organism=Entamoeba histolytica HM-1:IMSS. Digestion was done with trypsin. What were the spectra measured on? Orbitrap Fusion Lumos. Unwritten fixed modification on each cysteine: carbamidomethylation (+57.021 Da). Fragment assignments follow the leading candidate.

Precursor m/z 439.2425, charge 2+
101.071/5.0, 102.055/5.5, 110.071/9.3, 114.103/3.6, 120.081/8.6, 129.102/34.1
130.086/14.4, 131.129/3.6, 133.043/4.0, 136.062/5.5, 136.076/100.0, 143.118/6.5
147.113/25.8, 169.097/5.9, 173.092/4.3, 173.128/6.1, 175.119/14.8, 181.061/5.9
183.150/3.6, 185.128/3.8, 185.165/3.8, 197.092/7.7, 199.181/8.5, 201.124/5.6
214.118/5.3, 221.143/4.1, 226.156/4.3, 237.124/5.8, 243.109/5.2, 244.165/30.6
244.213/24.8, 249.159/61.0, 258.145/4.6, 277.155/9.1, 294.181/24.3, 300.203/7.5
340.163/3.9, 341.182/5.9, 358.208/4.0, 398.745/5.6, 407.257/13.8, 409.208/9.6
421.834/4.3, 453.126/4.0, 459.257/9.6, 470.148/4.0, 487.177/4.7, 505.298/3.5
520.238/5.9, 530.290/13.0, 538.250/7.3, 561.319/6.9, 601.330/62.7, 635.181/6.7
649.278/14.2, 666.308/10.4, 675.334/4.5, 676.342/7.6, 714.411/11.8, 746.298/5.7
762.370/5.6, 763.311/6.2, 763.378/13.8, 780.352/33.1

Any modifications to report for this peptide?
No, none to report.

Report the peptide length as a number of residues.
The peptide has 8 residues.

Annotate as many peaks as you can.
  147.113 y1
  244.165 y2
  358.208 y3
  459.257 y4
  530.290 y5
  601.330 y6
  714.411 y7
  277.155 b2
  129.102 y1-H2O
  130.086 y1-NH3
  226.156 y2-H2O
  341.182 y3-NH3
  249.159 a2
  173.092 AT internal
  185.128 LA internal
  136.076 immonium Y

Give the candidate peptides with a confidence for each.
YLAATNPK
Estimated confidence: 99%
Looks chimeric with: VNQEDFK/2 at m/z 440.21, with b2 214.118, y2 294.181, y3 409.208, y4 538.250, y5 666.308, y6 780.352